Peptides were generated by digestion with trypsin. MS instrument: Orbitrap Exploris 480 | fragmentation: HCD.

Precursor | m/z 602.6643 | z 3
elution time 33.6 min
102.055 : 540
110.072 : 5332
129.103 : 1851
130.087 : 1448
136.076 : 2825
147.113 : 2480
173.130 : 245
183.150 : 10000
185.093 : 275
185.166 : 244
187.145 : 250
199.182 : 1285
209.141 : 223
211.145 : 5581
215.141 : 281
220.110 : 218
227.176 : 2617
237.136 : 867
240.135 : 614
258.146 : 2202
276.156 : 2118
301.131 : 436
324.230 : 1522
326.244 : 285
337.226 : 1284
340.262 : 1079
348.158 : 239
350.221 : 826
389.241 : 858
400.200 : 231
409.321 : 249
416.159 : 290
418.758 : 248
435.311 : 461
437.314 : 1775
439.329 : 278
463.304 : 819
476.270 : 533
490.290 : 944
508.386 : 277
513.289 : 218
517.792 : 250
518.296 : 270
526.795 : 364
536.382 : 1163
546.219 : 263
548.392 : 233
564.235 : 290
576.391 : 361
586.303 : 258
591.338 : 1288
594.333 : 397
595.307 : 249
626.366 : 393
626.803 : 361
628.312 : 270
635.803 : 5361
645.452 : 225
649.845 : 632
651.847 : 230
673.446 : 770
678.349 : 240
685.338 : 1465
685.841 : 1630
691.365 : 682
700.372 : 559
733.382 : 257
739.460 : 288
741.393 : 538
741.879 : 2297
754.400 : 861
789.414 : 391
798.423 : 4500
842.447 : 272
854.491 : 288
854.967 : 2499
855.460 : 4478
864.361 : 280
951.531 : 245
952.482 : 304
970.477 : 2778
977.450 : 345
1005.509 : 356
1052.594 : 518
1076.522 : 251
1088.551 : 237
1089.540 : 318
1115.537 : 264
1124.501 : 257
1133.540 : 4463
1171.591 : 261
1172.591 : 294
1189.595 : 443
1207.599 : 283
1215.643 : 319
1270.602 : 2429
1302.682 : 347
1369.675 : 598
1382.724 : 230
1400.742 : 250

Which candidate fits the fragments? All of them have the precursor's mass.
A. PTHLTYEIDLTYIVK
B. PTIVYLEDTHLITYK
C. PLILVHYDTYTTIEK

The peptide is PLILVHYDTYTTIEK (C).

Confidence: 99%
Ions assigned: 102.055 is immonium E, 110.072 is immonium H, 129.103 is y1-H2O, 130.087 is y1-NH3, 136.076 is immonium Y, 147.113 is y1, 183.150 is a2, 187.145 is internal TI-CO, 199.182 is internal LI-CO, 211.145 is b2, 215.141 is internal TI, 227.176 is internal LI, 237.136 is y4-NH3(2+), 258.146 is y2-H2O, 276.156 is y2, 301.131 is internal HY, 324.230 is b3, 326.244 is internal ILV, 337.226 is b6(2+), 340.262 is internal LIL, 350.221 is internal LVH, 389.241 is y3, 400.200 is internal VHY, 409.321 is a4, 416.159 is internal HYD, 418.758 is b7(2+), 437.314 is b4, 439.329 is internal LILV, 463.304 is internal ILVH, 476.270 is b8(2+), 490.290 is y4, 508.386 is a5, 517.792 is b9-H2O(2+), 518.296 is b9-H2O(2+) isotope, 526.795 is b9(2+), 536.382 is b5, 591.338 is y5, 626.803 is y10-H2O(2+), 635.803 is y10(2+), 645.452 is a6, 649.845 is b11-H2O(2+), 673.446 is b6, 685.338 is y11(2+), 685.841 is y11(2+) isotope, 700.372 is b12-H2O(2+), 741.879 is y12(2+), 754.400 is y6, 789.414 is y13-H2O(2+), 798.423 is y13(2+), 854.967 is y14(2+), 951.531 is b8, 970.477 is y8, 1115.537 is y9-H2O, 1133.540 is y9, 1215.643 is b10, 1270.602 is y10, 1369.675 is y11